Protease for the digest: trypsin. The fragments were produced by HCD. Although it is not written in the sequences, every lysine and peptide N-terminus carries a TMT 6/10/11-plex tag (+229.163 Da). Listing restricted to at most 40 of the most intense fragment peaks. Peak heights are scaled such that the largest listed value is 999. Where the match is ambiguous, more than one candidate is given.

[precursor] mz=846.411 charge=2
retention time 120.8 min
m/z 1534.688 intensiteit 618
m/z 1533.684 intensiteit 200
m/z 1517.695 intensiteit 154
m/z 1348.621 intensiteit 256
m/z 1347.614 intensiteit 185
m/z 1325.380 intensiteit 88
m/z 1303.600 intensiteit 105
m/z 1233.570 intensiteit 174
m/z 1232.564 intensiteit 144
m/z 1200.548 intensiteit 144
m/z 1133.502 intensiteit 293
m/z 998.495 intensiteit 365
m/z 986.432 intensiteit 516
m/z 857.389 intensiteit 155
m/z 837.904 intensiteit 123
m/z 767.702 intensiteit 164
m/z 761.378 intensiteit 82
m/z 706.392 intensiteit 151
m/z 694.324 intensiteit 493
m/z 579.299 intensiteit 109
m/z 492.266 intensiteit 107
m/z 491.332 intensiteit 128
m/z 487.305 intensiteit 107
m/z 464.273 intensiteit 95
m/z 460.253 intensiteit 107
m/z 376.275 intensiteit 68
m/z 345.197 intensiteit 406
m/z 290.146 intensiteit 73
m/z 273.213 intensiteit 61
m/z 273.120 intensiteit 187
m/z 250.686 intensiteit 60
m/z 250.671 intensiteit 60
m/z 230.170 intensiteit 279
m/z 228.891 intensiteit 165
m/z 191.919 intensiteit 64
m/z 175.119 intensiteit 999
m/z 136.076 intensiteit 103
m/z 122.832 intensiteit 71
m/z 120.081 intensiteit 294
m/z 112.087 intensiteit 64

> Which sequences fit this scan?
DFSDYEFVAVDR (confidence 0.99)

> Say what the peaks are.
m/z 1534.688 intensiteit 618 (?)
m/z 1533.684 intensiteit 200 (?)
m/z 1517.695 intensiteit 154 (b11)
m/z 1348.621 intensiteit 256 (y11 iso1)
m/z 1347.614 intensiteit 185 (y11)
m/z 1325.380 intensiteit 88 (?)
m/z 1303.600 intensiteit 105 (b9)
m/z 1233.570 intensiteit 174 (b8 iso1)
m/z 1232.564 intensiteit 144 (b8)
m/z 1200.548 intensiteit 144 (y10)
m/z 1133.502 intensiteit 293 (b7)
m/z 998.495 intensiteit 365 (y8)
m/z 986.432 intensiteit 516 (b6)
m/z 857.389 intensiteit 155 (b5)
m/z 837.904 intensiteit 123 (prec-NH3^2)
m/z 767.702 intensiteit 164 (?)
m/z 761.378 intensiteit 82 (?)
m/z 706.392 intensiteit 151 (y6)
m/z 694.324 intensiteit 493 (b4)
m/z 579.299 intensiteit 109 (b3)
m/z 492.266 intensiteit 107 (b2)
m/z 491.332 intensiteit 128 (?)
m/z 487.305 intensiteit 107 (?)
m/z 464.273 intensiteit 95 (a2)
m/z 460.253 intensiteit 107 (y4)
m/z 376.275 intensiteit 68 (?)
m/z 345.197 intensiteit 406 (b1)
m/z 290.146 intensiteit 73 (y2)
m/z 273.213 intensiteit 61 (?)
m/z 273.120 intensiteit 187 (y2-NH3)
m/z 250.686 intensiteit 60 (?)
m/z 250.671 intensiteit 60 (?)
m/z 230.170 intensiteit 279 (whole tag)
m/z 228.891 intensiteit 165 (?)
m/z 191.919 intensiteit 64 (?)
m/z 175.119 intensiteit 999 (y1)
m/z 136.076 intensiteit 103 (Y immonium)
m/z 122.832 intensiteit 71 (?)
m/z 120.081 intensiteit 294 (F immonium)
m/z 112.087 intensiteit 64 (R-NH3 immonium)

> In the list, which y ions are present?
y1, y2, y4, y6, y8, y10 and y11.